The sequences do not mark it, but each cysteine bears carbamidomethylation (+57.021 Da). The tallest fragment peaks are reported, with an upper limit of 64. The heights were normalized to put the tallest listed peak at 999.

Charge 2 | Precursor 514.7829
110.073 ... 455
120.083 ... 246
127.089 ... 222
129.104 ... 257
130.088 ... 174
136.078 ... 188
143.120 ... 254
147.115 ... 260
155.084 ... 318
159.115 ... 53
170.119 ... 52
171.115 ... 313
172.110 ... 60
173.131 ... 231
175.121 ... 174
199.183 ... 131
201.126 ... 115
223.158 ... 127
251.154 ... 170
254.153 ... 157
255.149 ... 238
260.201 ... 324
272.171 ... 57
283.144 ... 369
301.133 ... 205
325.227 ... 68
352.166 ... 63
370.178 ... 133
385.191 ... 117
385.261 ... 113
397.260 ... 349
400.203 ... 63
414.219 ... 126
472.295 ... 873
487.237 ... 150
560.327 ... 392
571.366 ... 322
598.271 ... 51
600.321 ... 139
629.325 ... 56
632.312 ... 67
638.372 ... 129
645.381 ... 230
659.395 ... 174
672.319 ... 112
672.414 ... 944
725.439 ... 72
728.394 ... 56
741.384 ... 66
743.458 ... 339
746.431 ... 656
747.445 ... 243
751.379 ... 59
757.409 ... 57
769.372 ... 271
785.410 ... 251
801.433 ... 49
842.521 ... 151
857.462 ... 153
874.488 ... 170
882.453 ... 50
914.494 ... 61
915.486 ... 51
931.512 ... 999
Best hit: PGQSVYHIK (high, 99%)
Modifications: none | Elemental formula: C47H73N13O13 | Monoisotopic mass: 1027.5451 Da | Precursor error: +6.0 ppm | Share of listed intensity explained: 54% | Cleavages seen: 8 of 8 | Species: Homo sapiens | Stretches of unproven order: none
Annotation:
147.115,y1+
260.201,y2+
397.260,y3+
560.327,y4+
659.395,y5+
746.431,y6+
874.488,y7+
931.512,y8+
155.084,b2+
283.144,b3+
370.178,b4+
632.312,b6+
769.372,b7+
385.191,b7++
882.453,b8+
129.104,y1-H2O+
130.088,y1-NH3+
857.462,y7-NH3+
914.494,y8-NH3+
352.166,b4-H2O+
127.089,a2+
255.149,a3+
223.158,internal HI-CO
251.154,internal HI
301.133,internal YH
400.203,internal VYH
414.219,internal YHI
487.237,internal SVYH
110.073,immonium H
136.078,immonium Y

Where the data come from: Biological source: Homo sapiens. Tandem mass spectra were obtained by HCD.